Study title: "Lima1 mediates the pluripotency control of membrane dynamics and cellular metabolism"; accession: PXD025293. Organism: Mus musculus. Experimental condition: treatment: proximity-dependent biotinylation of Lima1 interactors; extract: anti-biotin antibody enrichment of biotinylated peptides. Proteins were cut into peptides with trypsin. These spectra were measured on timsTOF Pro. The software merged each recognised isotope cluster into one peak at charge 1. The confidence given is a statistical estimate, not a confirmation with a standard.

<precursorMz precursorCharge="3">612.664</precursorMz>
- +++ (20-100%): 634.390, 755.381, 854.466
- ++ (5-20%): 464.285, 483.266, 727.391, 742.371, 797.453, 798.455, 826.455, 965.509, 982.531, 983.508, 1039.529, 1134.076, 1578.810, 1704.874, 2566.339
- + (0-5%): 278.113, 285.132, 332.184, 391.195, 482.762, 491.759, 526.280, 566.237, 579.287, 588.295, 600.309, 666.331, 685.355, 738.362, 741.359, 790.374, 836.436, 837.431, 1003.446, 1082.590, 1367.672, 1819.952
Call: LQFHTGAVQGYGLLFGK
How sure: 0.90
Mods: none
Formula: C87H130N22O22
Monoisotopic mass: 1834.9730 Da
Measured neutral mass: 1834.970 Da
Order not shown by the fragments: L1-H4, T5-A7, G12-L13, L14-K17
Fragment matches: b7+ = 755.381; y6+ = 634.390; y9+ = 982.531; y9-NH3+ = 965.509; a7+ = 727.391; y7+ = 797.453; y4+ = 464.285; b10+ = 1039.529; y16-H2O+ = 1704.874; b9++ = 491.759; GYG internal = 278.113; b7-NH3+ = 738.362; FH internal = 285.132; b4+ = 526.280; b8-NH3+ = 837.431; b8-H2O+ = 836.436; b6-H2O+ = 666.331; GYGL internal = 391.195